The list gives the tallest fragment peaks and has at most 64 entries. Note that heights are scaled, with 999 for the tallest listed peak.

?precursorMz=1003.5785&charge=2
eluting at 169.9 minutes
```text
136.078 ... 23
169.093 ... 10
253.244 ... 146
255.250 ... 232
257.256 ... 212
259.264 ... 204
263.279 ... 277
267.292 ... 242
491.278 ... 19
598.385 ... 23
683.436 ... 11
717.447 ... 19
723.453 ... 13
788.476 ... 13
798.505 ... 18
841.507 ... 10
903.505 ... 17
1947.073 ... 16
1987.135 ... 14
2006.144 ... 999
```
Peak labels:
598.385: y2 +FK(+304.21)
798.505: y4 +SI
491.278: b2 +(+304.21)-AD
717.447: b4 +II
788.476: b5 +A
903.505: b6 +D
2006.144: precursor
136.078: Imm-Y
Sequence: (+304.21)-ADIIADAAYSIFK(+304.21) - 0.90
Modified residues: a TMTpro tag on the N-terminus and a TMTpro tag on K13
Monoisotopic mass: 2005.1381 Da
Error: +2.2 ppm
Matched intensity: 45%
Bond coverage: 6 of 12
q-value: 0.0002
Measured neutral mass: 2005.142 Da
Order not shown by the fragments: A1-D2, A7-Y9, S10-I11, F12-K13

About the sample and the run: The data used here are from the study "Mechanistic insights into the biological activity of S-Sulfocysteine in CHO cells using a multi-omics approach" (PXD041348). The sample was prepared from Cricetulus griseus. Conditions of this sample: run type: fraction series; strain: CHO-K1 GS; material: cells; extract: tryptic peptides, high pH reversed-phase fraction; fraction: fraction 4. The peptides come from proteins digested with trypsin. The experiment used timsTOF Pro as its mass spectrometer.